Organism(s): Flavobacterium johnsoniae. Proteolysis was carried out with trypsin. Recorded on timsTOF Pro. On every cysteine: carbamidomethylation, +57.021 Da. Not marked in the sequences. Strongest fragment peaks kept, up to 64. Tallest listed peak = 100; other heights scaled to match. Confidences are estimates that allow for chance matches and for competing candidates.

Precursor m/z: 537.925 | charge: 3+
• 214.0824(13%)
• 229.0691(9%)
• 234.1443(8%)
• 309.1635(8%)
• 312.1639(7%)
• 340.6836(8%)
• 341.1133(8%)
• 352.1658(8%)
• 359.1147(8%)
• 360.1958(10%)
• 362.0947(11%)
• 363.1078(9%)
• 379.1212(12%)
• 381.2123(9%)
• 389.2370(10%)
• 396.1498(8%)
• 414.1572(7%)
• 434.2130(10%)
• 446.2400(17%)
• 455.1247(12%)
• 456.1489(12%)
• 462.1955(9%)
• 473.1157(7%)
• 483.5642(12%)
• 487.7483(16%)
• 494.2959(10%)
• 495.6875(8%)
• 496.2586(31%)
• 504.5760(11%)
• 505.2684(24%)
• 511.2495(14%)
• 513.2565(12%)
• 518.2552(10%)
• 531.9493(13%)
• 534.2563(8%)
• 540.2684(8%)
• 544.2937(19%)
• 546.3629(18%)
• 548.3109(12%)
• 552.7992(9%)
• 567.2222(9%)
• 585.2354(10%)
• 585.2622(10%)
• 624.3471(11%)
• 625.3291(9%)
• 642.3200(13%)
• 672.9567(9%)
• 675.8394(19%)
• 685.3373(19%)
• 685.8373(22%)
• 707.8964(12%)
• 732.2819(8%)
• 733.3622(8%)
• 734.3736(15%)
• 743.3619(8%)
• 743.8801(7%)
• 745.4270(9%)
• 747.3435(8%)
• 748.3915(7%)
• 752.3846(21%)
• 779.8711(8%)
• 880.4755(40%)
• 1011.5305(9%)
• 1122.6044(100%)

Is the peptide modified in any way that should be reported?
Nope.

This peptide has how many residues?
A total of 13 residues.

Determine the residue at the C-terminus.
Lysine, K.

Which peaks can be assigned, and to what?
234.14 y2, 381.21 y3, 494.30 y4, 752.38 y6, 880.48 y7, 505.27 y8^2+, 1122.60 y9, 359.11 b3, 732.28 b6, 734.37 y6-18, 496.26 y8-18^2+, 552.80 y9-18^2+, 675.84 y11-18^2+, 341.11 b3-18, 585.24 b5-18

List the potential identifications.
ENDMLEKEEIFSK, secure, 99%

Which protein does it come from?
DNA-binding protein (SAMN05444388_10662, A0A1M5PUZ5), residues 8 to 20 (other genes whose proteins hold it: 1).

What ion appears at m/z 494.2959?
You are looking at y4 at m/z 494.2959, which corresponds to the last 4 residues (IFSK), charge 1+.

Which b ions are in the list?
b3 and b6.